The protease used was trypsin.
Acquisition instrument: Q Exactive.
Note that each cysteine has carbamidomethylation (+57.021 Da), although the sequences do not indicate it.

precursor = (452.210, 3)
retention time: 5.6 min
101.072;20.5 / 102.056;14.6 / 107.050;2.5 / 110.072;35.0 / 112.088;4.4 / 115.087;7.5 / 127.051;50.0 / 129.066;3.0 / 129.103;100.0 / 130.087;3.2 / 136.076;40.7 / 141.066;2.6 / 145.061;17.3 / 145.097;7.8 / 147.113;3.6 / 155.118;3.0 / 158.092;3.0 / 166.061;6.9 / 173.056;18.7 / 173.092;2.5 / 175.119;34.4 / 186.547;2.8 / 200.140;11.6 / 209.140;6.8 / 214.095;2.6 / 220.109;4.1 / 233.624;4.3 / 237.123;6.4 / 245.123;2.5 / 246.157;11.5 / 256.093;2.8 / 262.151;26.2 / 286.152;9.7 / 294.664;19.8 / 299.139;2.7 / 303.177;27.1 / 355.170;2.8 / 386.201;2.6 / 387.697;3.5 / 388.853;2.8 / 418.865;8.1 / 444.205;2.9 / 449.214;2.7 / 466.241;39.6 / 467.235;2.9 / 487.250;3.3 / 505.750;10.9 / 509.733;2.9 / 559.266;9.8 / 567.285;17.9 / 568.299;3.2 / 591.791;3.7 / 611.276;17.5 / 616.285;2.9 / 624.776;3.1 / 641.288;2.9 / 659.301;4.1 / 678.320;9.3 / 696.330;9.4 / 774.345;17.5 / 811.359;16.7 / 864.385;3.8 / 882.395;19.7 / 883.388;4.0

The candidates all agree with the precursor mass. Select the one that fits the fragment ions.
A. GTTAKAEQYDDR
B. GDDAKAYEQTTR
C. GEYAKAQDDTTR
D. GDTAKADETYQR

D, GDTAKADETYQR. Count of matched b and y ions: 1 for A, 3 for B, 1 for C and 13 for D.

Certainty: 90%
Fragment assignments: y1 (175.119), y2 (303.177), y3 (466.241), y3(2+) (233.624), y4 (567.285), y5 (696.330), y6 (811.359), y7 (882.395), y8(2+) (505.750), y10(2+) (591.791), b2 (173.056), b5(2+) (237.123), b7 (659.301), y1-NH3 (158.092), y2-NH3 (286.152), y3-NH3 (449.214), y5-H2O (678.320), y7-H2O (864.385), b3-H2O (256.093), b7-H2O (641.288), a2 (145.061), int TA-CO (145.097), int TA (173.092), int AK (200.140), int AKAD (386.201), immonium Q (101.072), immonium E (102.056), immonium R-NH3 (112.088), immonium Y (136.076)